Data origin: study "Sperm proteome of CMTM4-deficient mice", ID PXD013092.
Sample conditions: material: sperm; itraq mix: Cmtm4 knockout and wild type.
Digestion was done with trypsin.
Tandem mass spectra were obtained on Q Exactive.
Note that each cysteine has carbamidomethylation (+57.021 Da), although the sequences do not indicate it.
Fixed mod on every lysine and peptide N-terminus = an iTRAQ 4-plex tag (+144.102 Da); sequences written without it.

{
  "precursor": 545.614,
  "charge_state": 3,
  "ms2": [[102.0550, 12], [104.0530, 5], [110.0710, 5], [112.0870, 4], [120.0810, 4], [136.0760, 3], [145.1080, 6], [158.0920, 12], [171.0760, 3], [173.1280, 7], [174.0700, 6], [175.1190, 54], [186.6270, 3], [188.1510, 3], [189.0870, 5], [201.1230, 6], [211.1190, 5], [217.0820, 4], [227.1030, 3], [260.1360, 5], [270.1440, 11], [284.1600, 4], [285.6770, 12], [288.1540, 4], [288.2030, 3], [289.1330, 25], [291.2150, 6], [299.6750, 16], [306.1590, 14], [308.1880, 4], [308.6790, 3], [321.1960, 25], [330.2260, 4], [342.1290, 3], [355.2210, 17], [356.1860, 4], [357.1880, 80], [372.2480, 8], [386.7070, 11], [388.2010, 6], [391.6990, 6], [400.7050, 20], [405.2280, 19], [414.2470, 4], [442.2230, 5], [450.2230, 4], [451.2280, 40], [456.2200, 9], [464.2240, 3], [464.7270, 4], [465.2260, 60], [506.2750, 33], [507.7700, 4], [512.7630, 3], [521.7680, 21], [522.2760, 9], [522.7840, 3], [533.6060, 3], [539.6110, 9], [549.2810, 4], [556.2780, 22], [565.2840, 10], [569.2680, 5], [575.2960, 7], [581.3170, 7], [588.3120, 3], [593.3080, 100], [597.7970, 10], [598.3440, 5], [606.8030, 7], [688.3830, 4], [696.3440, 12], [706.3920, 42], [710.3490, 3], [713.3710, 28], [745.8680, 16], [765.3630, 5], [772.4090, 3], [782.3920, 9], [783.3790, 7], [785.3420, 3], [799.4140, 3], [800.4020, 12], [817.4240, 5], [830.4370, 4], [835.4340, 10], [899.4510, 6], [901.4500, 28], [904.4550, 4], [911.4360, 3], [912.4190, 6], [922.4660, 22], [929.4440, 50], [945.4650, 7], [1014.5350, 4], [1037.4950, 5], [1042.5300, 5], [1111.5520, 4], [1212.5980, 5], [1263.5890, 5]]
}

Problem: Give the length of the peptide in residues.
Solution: The peptide is 13 residues long.

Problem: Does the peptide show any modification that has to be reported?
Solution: No, none.

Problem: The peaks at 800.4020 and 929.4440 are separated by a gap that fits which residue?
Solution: A difference of 129.0420 is observed; it matches glutamate (E), residue mass 129.0426.

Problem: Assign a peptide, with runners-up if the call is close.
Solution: ARPEDSELSTVMR
Match probability: 99%

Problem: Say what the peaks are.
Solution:
y5	593.31
b5^2	357.19
b7^2	465.23
y1	175.12
b7	929.44
y6	706.39
y4	506.28
a7	901.45
b5	713.37
y2-NH3	289.13
y8	922.47
b9-H2O^2	556.28
b8^2	521.77
b6^2	400.71
y3	405.23
b2-NH3	355.22
b4^2	299.68
y2	306.16
y1-NH3	158.09
b5-NH3	696.34
b6	800.40
imm. E	102.06
b9^2	565.28
y7	835.43
prec-H2O^3	539.61
b7-H2O^2	456.22
b6-H2O	782.39
b2	372.25
b10-H2O^2	606.80
b4-NH3	581.32
b6-NH3	783.38
y5-H2O	575.30
int(LS-CO)	173.13
int(LS)	201.12
y3-NH3	388.20
b6-H2O^2	391.70
b7-NH3	912.42
whole tag	145.11
int(ST)	189.09
imm. M	104.05
y11	1263.59
b8	1042.53
y7-H2O	817.42
b4	598.34
b10-H2O	1212.60
y9	1037.50
a8	1014.54
b9-H2O	1111.55
y5-H2O^2	288.15
imm. R-NH3	112.09
y6-H2O	688.38
y8-H2O	904.46
int(SE)	217.08
b7-H2O	911.44
b2^2	186.63
int(PED)	342.13
int(PE)	227.10
y12^2	710.35
a6	772.41
b8-H2O^2	512.76
a1	188.15
int(ST-H2O)	171.08

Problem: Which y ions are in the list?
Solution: y1, y2, y3, y4, y5, y6, y7, y8, y9, y11 and y12.

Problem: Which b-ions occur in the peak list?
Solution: b2, b4, b5, b6, b7, b8 and b9.

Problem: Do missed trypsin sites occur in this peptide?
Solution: It has none.